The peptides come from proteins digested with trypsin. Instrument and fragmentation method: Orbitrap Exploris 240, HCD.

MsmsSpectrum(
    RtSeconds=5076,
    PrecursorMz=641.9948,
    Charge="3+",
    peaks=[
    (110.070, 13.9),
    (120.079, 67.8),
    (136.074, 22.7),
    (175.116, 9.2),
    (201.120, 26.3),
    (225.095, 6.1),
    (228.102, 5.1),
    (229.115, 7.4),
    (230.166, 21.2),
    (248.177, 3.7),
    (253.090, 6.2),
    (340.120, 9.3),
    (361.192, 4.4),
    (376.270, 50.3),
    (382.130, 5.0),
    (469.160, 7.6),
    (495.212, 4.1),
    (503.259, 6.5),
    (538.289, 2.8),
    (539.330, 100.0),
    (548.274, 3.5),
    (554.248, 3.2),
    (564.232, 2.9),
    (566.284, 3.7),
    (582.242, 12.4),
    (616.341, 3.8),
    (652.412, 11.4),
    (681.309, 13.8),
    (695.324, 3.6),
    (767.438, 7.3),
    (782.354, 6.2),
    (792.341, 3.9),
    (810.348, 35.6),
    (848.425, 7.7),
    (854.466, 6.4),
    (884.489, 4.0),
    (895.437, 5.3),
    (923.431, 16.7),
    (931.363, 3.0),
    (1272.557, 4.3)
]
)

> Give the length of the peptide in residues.
14 residues.

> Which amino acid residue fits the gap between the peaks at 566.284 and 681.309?
The two peaks differ by 115.025; this matches aspartate (D), residue mass 115.027.

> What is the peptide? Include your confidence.
DLISHDELFSDIYK[+229.1629]
Reliability: 0.99
Alternative assignments: nothing close

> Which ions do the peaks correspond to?
* 110.07 = H immonium
* 120.08 = F immonium
* 136.07 = Y immonium
* 201.12 = a2
* 225.10 = internal-SH
* 229.12 = b2
* 230.17 = intact tag
* 253.09 = internal-HD
* 340.12 = internal-SHD
* 376.27 = y1
* 382.13 = internal-HDE
* 469.16 = internal-SHDE
* 495.21 = internal-HDEL
* 538.29 = a5
* 539.33 = y2
* 548.27 = b5-H2O
* 566.28 = b5
* 652.41 = y3
* 681.31 = b6
* 767.44 = y4
* 782.35 = a7
* 792.34 = b7-H2O
* 810.35 = b7
* 848.43 = y12(2+)
* 854.47 = y5
* 895.44 = a8
* 923.43 = b8
* 1272.56 = b11